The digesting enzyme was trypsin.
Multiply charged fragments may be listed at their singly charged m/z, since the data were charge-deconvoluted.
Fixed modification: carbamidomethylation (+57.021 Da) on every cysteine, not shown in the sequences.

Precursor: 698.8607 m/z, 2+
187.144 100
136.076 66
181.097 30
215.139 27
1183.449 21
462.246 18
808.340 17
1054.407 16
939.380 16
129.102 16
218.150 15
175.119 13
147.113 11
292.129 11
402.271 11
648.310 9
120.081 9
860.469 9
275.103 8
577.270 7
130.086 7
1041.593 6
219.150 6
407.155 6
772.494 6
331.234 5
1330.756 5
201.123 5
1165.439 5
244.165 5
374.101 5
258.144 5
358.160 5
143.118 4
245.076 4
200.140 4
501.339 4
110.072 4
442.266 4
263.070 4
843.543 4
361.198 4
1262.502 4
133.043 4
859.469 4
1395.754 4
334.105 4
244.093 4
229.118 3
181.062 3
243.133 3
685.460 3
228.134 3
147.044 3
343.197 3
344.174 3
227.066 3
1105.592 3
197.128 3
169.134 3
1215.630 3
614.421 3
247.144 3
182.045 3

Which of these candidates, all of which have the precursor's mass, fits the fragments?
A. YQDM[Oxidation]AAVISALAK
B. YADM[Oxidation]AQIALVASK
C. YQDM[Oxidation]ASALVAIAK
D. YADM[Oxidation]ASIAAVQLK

The answer is YQDM[Oxidation]ASALVAIAK, option C. The b and y ions that match come to 9 for A, 1 for B, 11 for C and 1 for D.

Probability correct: 99%
Peak assignments:
- 129.102: y1-H2O
- 130.086: y1-NH3
- 136.076: immonium Y
- 147.113: y1
- 200.140: y2-H2O
- 201.123: y2-NH3
- 218.150: y2
- 275.103: b2-NH3
- 292.129: b2
- 331.234: y3
- 334.105: internal DM[Oxidation]A
- 343.197: internal ASAL
- 402.271: y4
- 407.155: b3
- 501.339: y5
- 614.421: y6
- 685.460: y7
- 772.494: y8
- 1041.593: y11-CH4SO
- 1105.592: y11
- 1215.630: y12-H2O